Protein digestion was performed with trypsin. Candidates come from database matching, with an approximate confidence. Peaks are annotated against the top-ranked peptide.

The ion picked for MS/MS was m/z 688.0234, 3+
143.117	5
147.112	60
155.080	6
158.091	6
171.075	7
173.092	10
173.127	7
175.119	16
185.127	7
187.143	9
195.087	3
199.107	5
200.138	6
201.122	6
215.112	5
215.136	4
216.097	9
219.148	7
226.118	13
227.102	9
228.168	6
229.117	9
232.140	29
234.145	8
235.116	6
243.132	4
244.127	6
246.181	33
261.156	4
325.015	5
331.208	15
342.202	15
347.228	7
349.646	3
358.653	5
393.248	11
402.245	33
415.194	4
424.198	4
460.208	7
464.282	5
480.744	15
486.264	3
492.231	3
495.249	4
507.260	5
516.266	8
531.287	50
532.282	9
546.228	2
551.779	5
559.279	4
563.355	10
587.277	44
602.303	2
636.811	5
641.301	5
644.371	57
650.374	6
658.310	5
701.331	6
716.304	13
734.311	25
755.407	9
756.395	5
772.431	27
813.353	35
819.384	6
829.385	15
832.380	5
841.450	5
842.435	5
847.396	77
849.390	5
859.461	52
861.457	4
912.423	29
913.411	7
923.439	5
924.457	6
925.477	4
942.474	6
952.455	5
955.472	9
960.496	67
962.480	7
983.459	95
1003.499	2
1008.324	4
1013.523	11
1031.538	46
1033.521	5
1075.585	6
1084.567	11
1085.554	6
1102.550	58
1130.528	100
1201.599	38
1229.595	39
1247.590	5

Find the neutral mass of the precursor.
Neutral mass: 2061.048 Da; formula: (m/z − 1.00728) × 3.

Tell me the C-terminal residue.
Arginine, symbol R.

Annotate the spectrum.
y1-NH3 = 158.09, y1 = 175.12, b2 = 200.14, y2-NH3 = 215.11, y2 = 232.14, y3 = 331.21, y4 = 402.25, b10-H2O^2 = 507.26, b10^2 = 516.27, y5 = 531.29, b11^2 = 551.78, b12^2 = 602.30, b13-H2O^2 = 636.81, y6 = 644.37, b14-NH3^2 = 701.33, y7-NH3 = 755.41, y7 = 772.43, y8-H2O = 841.45, y8-NH3 = 842.44, y8 = 859.46, precursor^2 = 1031.54, b11 = 1102.55

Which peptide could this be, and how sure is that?
KAACDTSILQATSQLEAVGR
Estimated probability: 99%

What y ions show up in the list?
y1, y2, y3, y4, y5, y6, y7 and y8.